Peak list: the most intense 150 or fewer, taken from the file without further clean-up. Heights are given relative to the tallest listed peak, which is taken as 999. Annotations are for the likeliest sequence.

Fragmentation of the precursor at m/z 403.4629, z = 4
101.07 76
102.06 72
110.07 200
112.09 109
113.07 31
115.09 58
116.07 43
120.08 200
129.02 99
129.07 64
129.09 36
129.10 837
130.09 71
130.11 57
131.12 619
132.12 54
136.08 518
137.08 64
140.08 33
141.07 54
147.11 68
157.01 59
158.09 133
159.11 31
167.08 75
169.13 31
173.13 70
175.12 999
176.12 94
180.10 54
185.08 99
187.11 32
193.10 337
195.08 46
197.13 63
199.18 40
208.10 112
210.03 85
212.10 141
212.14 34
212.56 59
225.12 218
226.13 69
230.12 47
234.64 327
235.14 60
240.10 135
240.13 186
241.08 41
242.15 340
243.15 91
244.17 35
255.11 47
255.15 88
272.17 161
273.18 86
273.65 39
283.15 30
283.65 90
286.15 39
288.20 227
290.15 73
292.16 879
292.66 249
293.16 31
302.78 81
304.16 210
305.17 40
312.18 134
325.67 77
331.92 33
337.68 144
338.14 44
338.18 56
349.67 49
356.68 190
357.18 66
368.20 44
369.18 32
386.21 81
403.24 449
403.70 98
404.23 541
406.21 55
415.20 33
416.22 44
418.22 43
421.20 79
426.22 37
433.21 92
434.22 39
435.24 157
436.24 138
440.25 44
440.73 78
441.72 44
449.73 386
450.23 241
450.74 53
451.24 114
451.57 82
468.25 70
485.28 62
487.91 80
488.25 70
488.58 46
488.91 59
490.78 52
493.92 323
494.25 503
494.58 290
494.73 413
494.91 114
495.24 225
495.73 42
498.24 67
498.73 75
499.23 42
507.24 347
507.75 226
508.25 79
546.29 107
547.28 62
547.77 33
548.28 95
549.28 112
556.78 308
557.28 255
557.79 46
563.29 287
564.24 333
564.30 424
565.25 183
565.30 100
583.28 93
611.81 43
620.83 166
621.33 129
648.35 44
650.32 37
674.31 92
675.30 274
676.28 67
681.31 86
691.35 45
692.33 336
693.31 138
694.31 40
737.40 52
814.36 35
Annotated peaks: 175.12 y1 +R | 312.18 y2 +H | 234.64 y3 2+ +R | 292.16 y4 2+ +D | 349.67 y5 2+ +D | 406.21 y6 2+ +I | 449.73 y7 2+ +S | 507.24 y8 2+ +D | 556.78 y9 2+ +V | 620.83 y10 2+ +K | 242.15 b2 +IQ | 158.09 y1-NH3 | 565.30 y4-H2O | 283.15 y4-H2O 2+ | 283.65 y4-NH3 2+ | 681.31 y5-NH3 | 440.73 y7-H2O 2+ | 498.24 y8-H2O 2+ | 498.73 y8-NH3 2+ | 547.77 y9-H2O 2+ | 225.12 b2-NH3 | 101.07 imm. Q | 102.06 imm. E | 110.07 imm. H | 112.09 imm. R-NH3 | 176.12 y1 13C | 226.13 b2-NH3 13C | 235.14 y3 2+ 13C | 243.15 b2 13C | 292.66 y4 2+ 13C | 293.16 y4 2+ 13C2 | 450.23 y7 2+ 13C | 450.74 y7 2+ 13C2 | 499.23 y8-NH3 2+ 13C | 507.75 y8 2+ 13C | 508.25 y8 2+ 13C2 | 557.28 y9 2+ 13C | 621.33 y10 2+ 13C
Best candidate: IQEKVDSIDDRHR
Probability correct: 0.99
Chemical formula: C66H111N23O24
Calculated monoisotopic mass: 1609.8172 Da
Precursor mass error: +3.3 ppm
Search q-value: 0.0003
Order not fixed by the main ion series: I1-Q2

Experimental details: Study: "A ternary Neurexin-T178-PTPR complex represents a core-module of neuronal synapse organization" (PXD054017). Organisms in this study: Mus musculus and Rattus norvegicus. Digestion: trypsin. Peptides were fragmented with HCD.